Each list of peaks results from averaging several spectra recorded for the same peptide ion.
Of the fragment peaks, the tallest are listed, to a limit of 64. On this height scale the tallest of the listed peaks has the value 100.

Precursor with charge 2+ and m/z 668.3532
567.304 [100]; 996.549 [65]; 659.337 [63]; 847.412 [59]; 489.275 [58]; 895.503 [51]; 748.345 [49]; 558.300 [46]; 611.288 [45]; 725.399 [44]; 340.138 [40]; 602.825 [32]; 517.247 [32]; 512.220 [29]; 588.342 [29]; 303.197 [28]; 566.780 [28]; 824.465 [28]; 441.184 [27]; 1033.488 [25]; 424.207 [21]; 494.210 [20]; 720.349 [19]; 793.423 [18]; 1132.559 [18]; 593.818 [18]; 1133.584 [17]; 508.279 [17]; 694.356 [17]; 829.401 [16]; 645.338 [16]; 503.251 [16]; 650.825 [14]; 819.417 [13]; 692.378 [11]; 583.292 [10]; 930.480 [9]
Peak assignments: 303.197 -> y3, 340.138 -> b3, 424.207 -> b8++, 441.184 -> b4, 489.275 -> y4, 494.210 -> b5-H2O, 512.220 -> b5, 517.247 -> b9++, 558.300 -> y10-H2O++, 566.780 -> b10++, 567.304 -> y10++, 583.292 -> a6, 588.342 -> y5, 593.818 -> y11-H2O++, 602.825 -> y11++, 611.288 -> b6, 659.337 -> p-H2O++, 720.349 -> a7, 725.399 -> y6, 748.345 -> b7, 819.417 -> a8, 824.465 -> y7, 829.401 -> b8-H2O, 847.412 -> b8, 895.503 -> y8, 996.549 -> y9, 1033.488 -> b9, 1132.559 -> b10
Top hit: MAHTAVHVWVGK
Estimated confidence: confident, 99%
Chemical formula: C61H94N18O14S | Theoretical neutral mass: 1334.6918 Da | Matched intensity: 88%

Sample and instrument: Sampled organism(s): Zea mays. The fragments were produced by CID.